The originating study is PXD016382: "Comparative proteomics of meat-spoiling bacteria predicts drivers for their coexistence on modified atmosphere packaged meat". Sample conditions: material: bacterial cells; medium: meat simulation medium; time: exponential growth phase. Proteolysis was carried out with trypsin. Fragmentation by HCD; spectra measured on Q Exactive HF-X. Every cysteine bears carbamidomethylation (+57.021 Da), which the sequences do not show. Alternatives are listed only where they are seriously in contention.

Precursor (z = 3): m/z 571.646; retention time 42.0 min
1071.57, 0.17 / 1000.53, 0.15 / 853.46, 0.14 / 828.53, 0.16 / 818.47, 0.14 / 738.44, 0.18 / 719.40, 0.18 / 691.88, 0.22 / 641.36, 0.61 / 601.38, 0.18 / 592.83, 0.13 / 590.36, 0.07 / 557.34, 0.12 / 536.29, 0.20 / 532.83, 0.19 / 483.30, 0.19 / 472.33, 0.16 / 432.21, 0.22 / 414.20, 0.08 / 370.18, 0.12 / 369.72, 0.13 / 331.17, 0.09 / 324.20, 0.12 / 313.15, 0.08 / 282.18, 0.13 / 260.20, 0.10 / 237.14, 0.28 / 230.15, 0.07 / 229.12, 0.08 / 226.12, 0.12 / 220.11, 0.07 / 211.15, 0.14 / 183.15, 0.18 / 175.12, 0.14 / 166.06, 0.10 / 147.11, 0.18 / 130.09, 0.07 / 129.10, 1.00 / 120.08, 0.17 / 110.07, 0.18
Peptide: SDKTPLAFDHEAIIR (confident, 99%)
Chemical formula: C76H121N21O24
Fragment assignments: immonium H 110.07; immonium F 120.08; y1 175.12; int(PL-CO) 183.15; int(PL) 211.15; int(KT) 230.15; int(PLA) 282.18; b3-H2O 313.15; b3 331.17; y6(2+) 369.72; b4-H2O 414.20; b4 432.21; y4 472.33; y9(2+) 536.29; y10(2+) 592.83; y5 601.38; y11(2+) 641.36; y12(2+) 691.88; y6 738.44; y7 853.46; y8 1000.53; y9 1071.57